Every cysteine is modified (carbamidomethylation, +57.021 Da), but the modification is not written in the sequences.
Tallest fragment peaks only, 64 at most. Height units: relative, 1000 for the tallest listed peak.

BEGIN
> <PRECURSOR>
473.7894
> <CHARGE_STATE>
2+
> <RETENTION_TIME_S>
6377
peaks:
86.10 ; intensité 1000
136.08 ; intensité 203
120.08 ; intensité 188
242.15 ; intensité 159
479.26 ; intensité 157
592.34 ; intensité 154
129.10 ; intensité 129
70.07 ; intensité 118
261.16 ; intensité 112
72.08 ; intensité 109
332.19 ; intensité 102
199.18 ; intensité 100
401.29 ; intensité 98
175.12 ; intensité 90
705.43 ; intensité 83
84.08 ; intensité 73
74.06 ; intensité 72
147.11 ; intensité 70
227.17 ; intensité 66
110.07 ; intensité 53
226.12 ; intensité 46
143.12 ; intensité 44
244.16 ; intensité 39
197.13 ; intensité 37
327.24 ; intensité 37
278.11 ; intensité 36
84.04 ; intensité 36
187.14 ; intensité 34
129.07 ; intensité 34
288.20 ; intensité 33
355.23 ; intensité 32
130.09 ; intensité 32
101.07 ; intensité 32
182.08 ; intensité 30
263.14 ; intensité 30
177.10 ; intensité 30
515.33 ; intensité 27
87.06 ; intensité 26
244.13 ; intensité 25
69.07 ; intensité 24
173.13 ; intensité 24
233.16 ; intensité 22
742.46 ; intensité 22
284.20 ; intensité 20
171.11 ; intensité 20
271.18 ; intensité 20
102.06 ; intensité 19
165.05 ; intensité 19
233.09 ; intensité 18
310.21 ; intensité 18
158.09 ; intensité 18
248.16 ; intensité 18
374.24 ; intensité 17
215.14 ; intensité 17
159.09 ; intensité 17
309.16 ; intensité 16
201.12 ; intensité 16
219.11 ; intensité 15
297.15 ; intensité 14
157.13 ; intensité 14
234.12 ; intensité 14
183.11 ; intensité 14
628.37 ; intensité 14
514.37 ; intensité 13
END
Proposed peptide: AGLLIFANK - 95%
Chemical formula: C45H75N11O11 | Calculated monoisotopic mass: 945.5648 Da
Fragment annotation: y1 = 147.11 | y2 = 261.16 | y3 = 332.19 | y4 = 479.26 | y5 = 592.34 | y6 = 705.43 | b2 = 129.07 | b3 = 242.15 | b4 = 355.23 | y1-H2O = 129.10 | y1-NH3 = 130.09 | y2-NH3 = 244.13 | a2 = 101.07 | a4 = 327.24 | int GL-CO = 143.12 | int GL = 171.11 | int LL-CO = 199.18 | int FA = 219.11 | int LL = 227.17 | int GLL = 284.20 | int LIF = 374.24 | imm(K-NH3) = 84.08 | imm(L/I) = 86.10 | imm(N) = 87.06 | imm(F) = 120.08

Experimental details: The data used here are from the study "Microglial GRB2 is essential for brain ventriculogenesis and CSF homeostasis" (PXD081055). Sample organism: Mus musculus. Sample conditions: material: whole brain; genotype: wild type (Grb2 fl/fl control). The peptides result from digestion with trypsin. Fragmentation by HCD; spectra measured on Q Exactive Plus.